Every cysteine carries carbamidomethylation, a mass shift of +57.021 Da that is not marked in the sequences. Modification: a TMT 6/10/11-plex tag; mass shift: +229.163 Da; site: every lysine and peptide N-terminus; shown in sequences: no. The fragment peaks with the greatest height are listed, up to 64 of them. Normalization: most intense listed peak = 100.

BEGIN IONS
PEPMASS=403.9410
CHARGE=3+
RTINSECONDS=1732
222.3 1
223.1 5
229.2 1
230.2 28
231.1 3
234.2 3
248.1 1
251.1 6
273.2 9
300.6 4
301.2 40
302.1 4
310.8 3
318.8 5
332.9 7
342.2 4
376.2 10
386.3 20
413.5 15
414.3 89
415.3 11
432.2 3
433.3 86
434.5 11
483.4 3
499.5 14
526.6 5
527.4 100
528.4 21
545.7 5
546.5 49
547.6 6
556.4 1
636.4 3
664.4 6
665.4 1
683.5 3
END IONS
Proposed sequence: AILHLGK (prob. 0.99)
Modifications: only the fixed ones
Mass error: +0.1 ppm
Backbone bonds with an ion: 6 of 6
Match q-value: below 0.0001
Source protein: Protein HTATIP2 (Htatip2, Q9Z2G9)
Position in protein: 229-235
Protein's organism: Mus musculus
Precursor neutral mass: 1208.801 Da
Peak assignments:
- 376.2: y1
- 433.3: y2
- 546.5: y3
- 683.5: y4
- 342.2: y4^2
- 301.2: b1
- 414.3: b2
- 527.4: b3
- 664.4: b4
- 332.9: b4^2
- 273.2: a1
- 386.3: a2
- 499.5: a3
- 434.5: y2 isotope
- 547.6: y3 isotope
- 665.4: b4 isotope

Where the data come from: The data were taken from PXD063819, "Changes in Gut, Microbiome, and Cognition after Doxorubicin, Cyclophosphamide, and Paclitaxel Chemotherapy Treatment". The sample was sourced from Mus musculus. Proteolytic enzyme: trypsin. Acquisition was done on Orbitrap Eclipse. Fragment masses are of low resolution, good to about 0.5 m/z.